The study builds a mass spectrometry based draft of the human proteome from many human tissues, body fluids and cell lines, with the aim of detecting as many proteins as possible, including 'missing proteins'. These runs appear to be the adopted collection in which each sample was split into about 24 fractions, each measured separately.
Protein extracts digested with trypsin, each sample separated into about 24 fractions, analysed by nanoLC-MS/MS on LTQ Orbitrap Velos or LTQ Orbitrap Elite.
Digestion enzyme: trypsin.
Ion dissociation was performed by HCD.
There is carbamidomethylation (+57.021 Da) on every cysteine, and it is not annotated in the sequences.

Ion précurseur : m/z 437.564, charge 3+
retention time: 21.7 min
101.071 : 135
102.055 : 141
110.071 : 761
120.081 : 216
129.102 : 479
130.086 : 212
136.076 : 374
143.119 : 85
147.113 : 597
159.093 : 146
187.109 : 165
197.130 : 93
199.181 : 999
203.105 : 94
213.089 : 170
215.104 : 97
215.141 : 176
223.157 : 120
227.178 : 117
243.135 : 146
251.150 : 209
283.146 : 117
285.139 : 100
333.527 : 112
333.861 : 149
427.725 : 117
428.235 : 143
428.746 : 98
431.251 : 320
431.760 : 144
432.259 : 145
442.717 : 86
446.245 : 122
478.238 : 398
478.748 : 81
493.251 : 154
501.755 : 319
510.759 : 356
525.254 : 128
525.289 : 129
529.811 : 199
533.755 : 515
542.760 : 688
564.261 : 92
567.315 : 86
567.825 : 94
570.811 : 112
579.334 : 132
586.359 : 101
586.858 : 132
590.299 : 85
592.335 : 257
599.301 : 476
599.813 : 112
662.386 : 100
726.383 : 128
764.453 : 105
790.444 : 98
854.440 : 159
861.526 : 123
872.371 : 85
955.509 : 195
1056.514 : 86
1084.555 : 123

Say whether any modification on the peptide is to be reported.
Yes, it bears oxidation on M6.

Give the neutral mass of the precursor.
The m/z less the proton mass (1.00728), all multiplied by 3, is 1309.670 Da.

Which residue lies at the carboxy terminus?
K, lysine.

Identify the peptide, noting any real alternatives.
LIETQM[Oxidation]ERFK
P(correct): 99%

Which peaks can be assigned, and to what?
147.113 (y1); 478.238 (y7++); 542.760 (y8++); 599.301 (y9++); 227.178 (b2); 129.102 (y1-H2O); 130.086 (y1-NH3); 510.759 (y8-CH4SO++); 533.755 (y8-H2O++); 590.299 (y9-H2O++); 567.315 (b5-H2O); 199.181 (a2); 101.071 (imm Q); 102.055 (imm E); 120.081 (imm F)